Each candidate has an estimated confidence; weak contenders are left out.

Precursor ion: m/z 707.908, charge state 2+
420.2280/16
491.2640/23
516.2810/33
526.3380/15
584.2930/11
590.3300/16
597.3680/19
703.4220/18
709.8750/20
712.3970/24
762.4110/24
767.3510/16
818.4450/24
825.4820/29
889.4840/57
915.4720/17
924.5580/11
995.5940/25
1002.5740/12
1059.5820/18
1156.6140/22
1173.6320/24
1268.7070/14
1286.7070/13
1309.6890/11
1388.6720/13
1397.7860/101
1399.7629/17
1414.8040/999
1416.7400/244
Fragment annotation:
mz,ion
1414.8040,prec+
889.4840,y8+
825.4820,b8+
995.5940,b10+
1173.6320,y11+
818.4450,y7+
712.3970,b7+
491.2640,y4+
1156.6140,y11-NH3+
597.3680,b6+
1059.5820,y10+
703.4220,y6+
420.2280,y3+
590.3300,y5+
526.3380,b5+
1268.7070,b12+
1286.7070,y12+
1002.5740,y9+
924.5580,b9+
Best candidate: KLNGLADLVAC[+57.0215]IK
Estimated confidence: almost certain, 99%
Modifications: carbamidomethylation on C11 | Monoisotopic mass: 1413.8014 Da | Backbone bonds with an ion: 11 of 12 | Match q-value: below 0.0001 | From protein: Prolyl endopeptidase-like (Prepl, Q8C167) | Organism: Mus musculus | Neutral mass: 1413.801 Da | Order not shown by the fragments: C11-I12

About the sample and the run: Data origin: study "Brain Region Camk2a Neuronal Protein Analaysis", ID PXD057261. The specimen is from Mus musculus. Experimental condition: extract: BONCAT-labelled protein enrichment (DBCO beads). Protease: trypsin. Run on timsTOF Pro.